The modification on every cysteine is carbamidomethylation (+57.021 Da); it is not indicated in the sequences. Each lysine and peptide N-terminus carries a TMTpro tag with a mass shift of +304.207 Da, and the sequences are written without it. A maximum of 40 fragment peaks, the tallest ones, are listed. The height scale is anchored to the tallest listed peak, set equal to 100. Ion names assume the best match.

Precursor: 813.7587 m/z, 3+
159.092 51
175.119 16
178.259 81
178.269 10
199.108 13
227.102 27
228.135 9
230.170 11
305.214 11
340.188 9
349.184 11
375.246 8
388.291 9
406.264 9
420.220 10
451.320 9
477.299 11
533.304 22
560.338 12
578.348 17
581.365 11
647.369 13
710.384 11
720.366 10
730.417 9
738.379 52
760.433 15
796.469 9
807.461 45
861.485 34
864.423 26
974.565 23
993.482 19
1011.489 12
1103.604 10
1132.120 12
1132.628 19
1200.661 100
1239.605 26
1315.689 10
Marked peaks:
1200.66 y11
738.38 b4
159.09 W immonium
861.49 y8
227.10 int. PE
1239.61 b8
974.57 y9
533.30 y5
993.48 b6-H2O
578.35 b3
175.12 y1
760.43 y7
199.11 int. PE-CO
560.34 b3-H2O
1011.49 b6
349.18 y3
477.30 b2
710.38 a4
305.21 whole tag
1315.69 y12
420.22 y4
1103.60 y10
720.37 b4-H2O
406.26 b1
228.14 int. NI
340.19 int. PEL
ID: TATCWSLDPELTNILASSR [0.99]
Mods: only the fixed ones
Formula: C99[13C]7H172N26[15N]2O35S
Precursor error: +4.4 ppm
Bonds covered: 15 of 18
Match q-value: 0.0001
From protein: Angiotensin-converting enzyme (Ace, P09470)

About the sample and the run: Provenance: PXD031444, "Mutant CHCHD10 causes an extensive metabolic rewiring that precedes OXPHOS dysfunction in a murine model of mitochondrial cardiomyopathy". The sample was prepared from Mus musculus. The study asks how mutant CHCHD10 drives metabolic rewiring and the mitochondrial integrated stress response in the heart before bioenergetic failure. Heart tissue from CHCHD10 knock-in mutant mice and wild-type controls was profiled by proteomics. Sample details: material: heart. Enzyme: trypsin. Fragmentation by HCD; spectra measured on Orbitrap Fusion Lumos.